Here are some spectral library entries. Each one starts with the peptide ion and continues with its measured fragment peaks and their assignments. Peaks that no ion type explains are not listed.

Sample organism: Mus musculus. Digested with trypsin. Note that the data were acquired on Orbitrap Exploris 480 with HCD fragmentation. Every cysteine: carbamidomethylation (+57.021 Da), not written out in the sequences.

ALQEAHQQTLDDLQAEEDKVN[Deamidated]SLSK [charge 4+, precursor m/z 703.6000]
<peaks>
101.071=0.27 = Imm-Q
110.072=0.15 = Imm-H
129.103=0.20 = y1-H2O
147.113=0.15 = y1
157.134=1.00 = a2
185.129=0.32 = b2
215.139=0.09 = internal-TL
234.146=0.12 = y2
242.151=0.08 = internal-LQ
434.263=0.14 = y4
458.228=0.09 = internal-QTLD
549.290=0.17 = y5
609.792=0.09 = b11-NH3++
610.809=0.10 = y11++
648.360=0.09 = y6
666.323=0.13 = y12-NH3++
674.837=0.08 = y12++
685.835=0.06 = y24++++
731.370=0.09 = y13++
767.044=0.08 = y20+++
833.749=0.10 = y22+++
846.410=0.18 = y15++
876.424=0.19 = y23+++
891.466=0.07 = y8
902.955=0.10 = y16++
944.456=0.11 = y17-H2O++
953.476=0.08 = y17++
989.467=0.08 = b9-H2O
1020.516=0.08 = y9
1081.520=0.31 = y19++
1149.552=0.15 = y10
1220.604=0.17 = y11
</peaks>
Match probability: 99%

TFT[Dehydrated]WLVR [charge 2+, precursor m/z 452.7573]
<peaks>
120.081=1.00 = Imm-F
158.095=0.08 = y1-NH3
159.093=0.08 = Imm-W
175.120=0.42 = y1
221.130=0.13 = a2
231.113=0.04 = b2-H2O
249.124=0.05 = b2
257.162=0.07 = y2-NH3
270.125=0.12 = internal-T[Dehydrated]W
274.188=0.24 = y2
278.666=0.07 = y4-NH3++
287.180=0.05 = y4++
332.162=0.03 = b3
387.272=0.72 = y3
402.233=0.46 = y6++
573.352=0.49 = y4
656.390=0.15 = y5
730.393=0.04 = b6
803.457=0.30 = y6
</peaks>
Match probability: 90%

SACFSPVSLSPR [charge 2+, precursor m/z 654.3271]
<peaks>
120.081=0.31 = Imm-F
131.082=0.13 = a2
133.044=0.67 = Imm-C(cam)
159.076=0.11 = b2
175.120=0.10 = y1
201.123=0.06 = internal-SL
272.172=0.07 = y2
280.112=0.17 = internal-CF-CO
308.105=0.11 = internal-CF
319.108=0.31 = b3
359.205=0.10 = y3
378.222=0.06 = y7++
559.324=0.15 = y5
575.285=0.05 = y10++
645.328=0.09 = parent-H2O++
755.445=1.00 = y7
842.478=0.72 = y8
989.549=0.45 = y9
1149.562=0.09 = y10
</peaks>
Match probability: 99%